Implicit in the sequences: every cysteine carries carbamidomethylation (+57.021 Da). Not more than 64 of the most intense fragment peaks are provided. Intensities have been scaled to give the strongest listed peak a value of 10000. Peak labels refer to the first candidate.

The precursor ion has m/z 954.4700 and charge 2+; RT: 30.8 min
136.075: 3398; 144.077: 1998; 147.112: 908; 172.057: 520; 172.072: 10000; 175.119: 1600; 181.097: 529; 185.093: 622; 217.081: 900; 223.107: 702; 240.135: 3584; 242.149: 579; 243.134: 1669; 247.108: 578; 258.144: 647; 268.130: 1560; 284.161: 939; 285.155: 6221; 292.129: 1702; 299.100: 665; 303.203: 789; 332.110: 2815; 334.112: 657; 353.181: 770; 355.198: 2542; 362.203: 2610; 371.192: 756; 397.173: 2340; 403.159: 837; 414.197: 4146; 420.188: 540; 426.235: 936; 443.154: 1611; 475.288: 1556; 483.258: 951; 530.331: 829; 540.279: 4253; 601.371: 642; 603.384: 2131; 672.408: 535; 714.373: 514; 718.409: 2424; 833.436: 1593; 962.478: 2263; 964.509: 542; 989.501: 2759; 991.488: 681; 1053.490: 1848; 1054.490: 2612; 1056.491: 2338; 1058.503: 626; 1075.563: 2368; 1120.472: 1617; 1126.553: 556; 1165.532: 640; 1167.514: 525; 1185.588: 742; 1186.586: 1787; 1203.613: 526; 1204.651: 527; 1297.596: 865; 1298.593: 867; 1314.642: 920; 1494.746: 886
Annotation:
136.075 → Y immonium
144.077 → a1
147.112 → y1
172.072 → b1
242.149 → internal QL
243.134 → internal LE
258.144 → y2-NH3
268.130 → b2-NH3
285.155 → b2
292.129 → internal YQ
353.181 → internal QLE-H2O
362.203 → y3
371.192 → internal QLE
397.173 → b3-NH3
414.197 → b3
420.188 → internal YQQ
475.288 → y4
603.384 → y5
718.409 → y6
833.436 → y7
962.478 → y8
1075.563 → y9
1186.586 → y10-NH3
1203.613 → y10
1314.642 → y11-NH3
1494.746 → y12
Candidate: [Carbamyl]-QLEYQQLEDDKLSQK
Probability correct: 99%
Molecular formula: C81H130N22O31
Calculated monoisotopic mass: 1906.9272 Da
Mass error: -0.9 ppm
Explained intensity: 55%
Taxon: Homo sapiens

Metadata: The sample was sourced from Homo sapiens. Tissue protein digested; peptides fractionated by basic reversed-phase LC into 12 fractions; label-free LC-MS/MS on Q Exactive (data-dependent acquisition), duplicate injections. The sample: material: lung tissue; clinical group: lung squamous cell carcinoma tumor; method: label-free LC-MS/MS, Q Exactive, basic reversed-phase fractionation; fraction: bRPLC fraction 02. Cleaved with trypsin. Fragmentation: HCD.